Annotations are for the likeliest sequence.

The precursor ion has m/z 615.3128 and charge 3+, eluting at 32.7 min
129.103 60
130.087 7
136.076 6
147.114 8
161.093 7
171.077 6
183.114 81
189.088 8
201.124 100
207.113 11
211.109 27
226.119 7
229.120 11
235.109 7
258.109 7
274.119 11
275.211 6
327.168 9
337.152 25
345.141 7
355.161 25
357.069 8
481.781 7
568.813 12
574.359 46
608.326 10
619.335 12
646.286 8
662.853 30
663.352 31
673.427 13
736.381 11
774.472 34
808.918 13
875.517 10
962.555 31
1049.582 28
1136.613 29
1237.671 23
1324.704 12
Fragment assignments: 147.11 is y1; 275.21 is y2; 574.36 is y5; 673.43 is y6; 774.47 is y7; 875.52 is y8; 962.56 is y9; 481.78 is y9^2; 1049.58 is y10; 1136.61 is y11; 568.81 is y11^2; 1237.67 is y12; 619.34 is y12^2; 1324.70 is y13; 662.85 is y13^2; 736.38 is y14^2; 229.12 is b2; 129.10 is y1-H2O; 130.09 is y1-NH3; 211.11 is b2-H2O; 355.16 is b4-H2O; 201.12 is a2; 161.09 is internal ST-CO; 171.08 is internal ST-H2O; 189.09 is internal ST; 207.11 is internal SF-CO; 235.11 is internal SF; 663.35 is y13^2 isotope
Peptide call: EVGSFSTSSSTTVGELKK
Conf.: highly likely
Modifications: none | Error: -2.4 ppm | Cleavages seen: 13 of 17 | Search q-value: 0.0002 | Observed mass: 1842.917 Da | Order taken from the database: E1-V2, G3-S4, G14-L16

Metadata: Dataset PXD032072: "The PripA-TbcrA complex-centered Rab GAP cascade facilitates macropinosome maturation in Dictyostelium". Material from Dictyostelium discoideum was analysed. The enzyme used for digestion was trypsin. Fragmentation: HCD; instrument: Q Exactive.